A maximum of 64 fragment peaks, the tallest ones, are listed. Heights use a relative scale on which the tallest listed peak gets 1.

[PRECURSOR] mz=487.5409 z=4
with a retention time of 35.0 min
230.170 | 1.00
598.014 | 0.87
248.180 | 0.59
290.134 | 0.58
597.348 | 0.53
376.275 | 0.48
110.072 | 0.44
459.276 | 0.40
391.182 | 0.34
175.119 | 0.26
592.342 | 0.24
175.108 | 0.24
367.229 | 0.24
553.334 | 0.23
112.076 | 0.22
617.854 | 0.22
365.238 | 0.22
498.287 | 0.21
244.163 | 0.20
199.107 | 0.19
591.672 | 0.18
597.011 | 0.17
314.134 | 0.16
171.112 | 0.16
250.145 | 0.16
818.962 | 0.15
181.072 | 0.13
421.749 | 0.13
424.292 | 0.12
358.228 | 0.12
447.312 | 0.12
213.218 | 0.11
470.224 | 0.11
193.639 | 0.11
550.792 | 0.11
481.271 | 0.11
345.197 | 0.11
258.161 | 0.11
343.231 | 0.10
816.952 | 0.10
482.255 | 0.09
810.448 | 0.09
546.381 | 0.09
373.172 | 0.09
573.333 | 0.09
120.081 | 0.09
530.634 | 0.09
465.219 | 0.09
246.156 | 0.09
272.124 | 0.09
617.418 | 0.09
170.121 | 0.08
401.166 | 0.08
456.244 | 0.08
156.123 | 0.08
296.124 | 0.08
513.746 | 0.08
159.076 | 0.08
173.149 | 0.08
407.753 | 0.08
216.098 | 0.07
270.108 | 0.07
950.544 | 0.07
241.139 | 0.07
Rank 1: (tmt)-REVVEEENK(tmt)K(tmt) - 99%
PTMs: a TMT 6/10/11-plex tag on the N-terminus, a TMT 6/10/11-plex tag on K9 and a TMT 6/10/11-plex tag on K10; Calculated monoisotopic mass: 1946.1405 Da; Mass error: -3.1 ppm; Cleavages seen: 6 of 9; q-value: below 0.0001; From protein: Myosin-binding protein C, fast-type (MYBPC2, A0A3Q2KR66); Species: Equus caballus; Order not fixed by the main ion series: N8-K9
Fragment annotation:
| m/z | ion |
|---|---|
| 230.170 | cleaved tag |
| 376.275 | y1+ |
| 553.334 | y5++ |
| 617.854 | y6++ |
| 498.287 | b2-NH3+ |
| 421.749 | b5++ |
| 424.292 | y3++ |
| 193.639 | b1++ |
| 550.792 | b7++ |
| 258.161 | b2++ |

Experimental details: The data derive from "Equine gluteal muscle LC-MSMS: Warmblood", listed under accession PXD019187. The biological source of the sample is Equus caballus. The sample: strain: Warmblood; material: gluteus medius muscle; mixed groups: myofibrillar myopathy and control horses in one TMT10 set; extract: RIPA buffer protein extract, tryptic peptides. The proteins were cleaved with trypsin. Instrument: Q Exactive HF.